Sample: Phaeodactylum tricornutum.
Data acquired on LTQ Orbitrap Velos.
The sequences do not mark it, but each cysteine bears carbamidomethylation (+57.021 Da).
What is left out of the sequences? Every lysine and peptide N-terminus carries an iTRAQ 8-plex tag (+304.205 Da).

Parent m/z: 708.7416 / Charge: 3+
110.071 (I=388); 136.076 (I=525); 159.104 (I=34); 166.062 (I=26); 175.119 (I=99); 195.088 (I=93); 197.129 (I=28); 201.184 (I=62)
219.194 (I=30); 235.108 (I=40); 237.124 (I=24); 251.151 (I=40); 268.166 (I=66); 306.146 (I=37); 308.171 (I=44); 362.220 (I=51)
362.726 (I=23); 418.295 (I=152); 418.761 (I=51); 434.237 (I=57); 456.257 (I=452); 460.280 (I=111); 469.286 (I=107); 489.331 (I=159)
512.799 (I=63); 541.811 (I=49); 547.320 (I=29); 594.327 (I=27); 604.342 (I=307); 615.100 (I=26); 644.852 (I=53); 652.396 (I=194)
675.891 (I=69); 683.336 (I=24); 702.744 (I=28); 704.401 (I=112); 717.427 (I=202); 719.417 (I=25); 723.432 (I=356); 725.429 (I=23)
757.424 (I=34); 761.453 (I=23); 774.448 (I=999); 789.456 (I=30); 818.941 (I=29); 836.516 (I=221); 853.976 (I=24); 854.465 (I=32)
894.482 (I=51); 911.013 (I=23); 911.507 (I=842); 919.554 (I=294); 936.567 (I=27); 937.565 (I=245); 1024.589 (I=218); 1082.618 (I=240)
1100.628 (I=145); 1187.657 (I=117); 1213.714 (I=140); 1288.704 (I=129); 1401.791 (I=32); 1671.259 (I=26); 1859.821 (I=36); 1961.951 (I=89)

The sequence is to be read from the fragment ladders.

Converting the precursor at m/z 708.7416 (3+) to neutral mass gives 2123.203 Da.

Stepping through the y ions from the C-terminus, beginning from water plus a proton (19.018):
y1 175.119: +156.101 = R
y 434.237: +259.118 = tentatively C(+57.02) + V, or M + Q, order unknown
y 547.320: +113.083 = L/I
y 604.342: +57.022 = G
y 717.427: +113.085 = L/I
y 774.448: +57.021 = G
y 911.507: +137.059 = H
y 1024.589: +113.082 = L/I
y 1187.657: +163.068 = Y
y 1288.704: +101.047 = T
y 1401.791: +113.087 = L/I
Difference between MH+ and the last y ion: 722.42 = residues not identified by this step

Beginning at a proton (1.007), read the b ions from the N-terminus:
b1 418.295: +417.288 = L/I with the terminal +304.21
b2 489.331: +71.036 = A
b3 652.396: +163.065 = Y
b4 723.432: +71.036 = A
b5 836.516: +113.084 = L/I
b6 937.565: +101.049 = T
b7 1100.628: +163.063 = Y
b8 1213.714: +113.086 = L/I

Result: LAYALTYLHGLGL{259.118}R, incomplete where a mass is shown. L is written for L/I.

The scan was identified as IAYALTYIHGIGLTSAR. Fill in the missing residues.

259.118 = TSA (calculated 259.117)
The peptide's calculated mass is 2123.205 Da.

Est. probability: 0.99
Fragment assignments: 774.448 (y8) | 911.507 (y9) | 136.076 (Imm-Y) | 456.257 (y9++) | 110.071 (Imm-H) | 723.432 (b4) | 604.342 (y6) | 919.554 (b6-H2O) | 937.565 (b6) | 1082.618 (b7-H2O) | 836.516 (b5) | 1024.589 (y10) | 717.427 (y7) | 652.396 (b3) | 489.331 (b2) | 418.295 (b1) | 1100.628 (b7) | 1213.714 (b8) | 1288.704 (y12) | 1187.657 (y11) | 704.401 (b10++) | 175.119 (y1) | 195.088 (int HG) | 675.891 (b9++) | 512.799 (y10++) | 434.237 (y4) | 644.852 (y12++) | 894.482 (y9-NH3) | 308.171 (int IHG) | 251.151 (int IH) | 235.108 (int AY) | 306.146 (int AYA) | 757.424 (y8-NH3) | 1401.791 (y13) | 789.456 (b12++) | 547.320 (y5) | 702.744 (p-H2O+++) | 594.327 (y11++)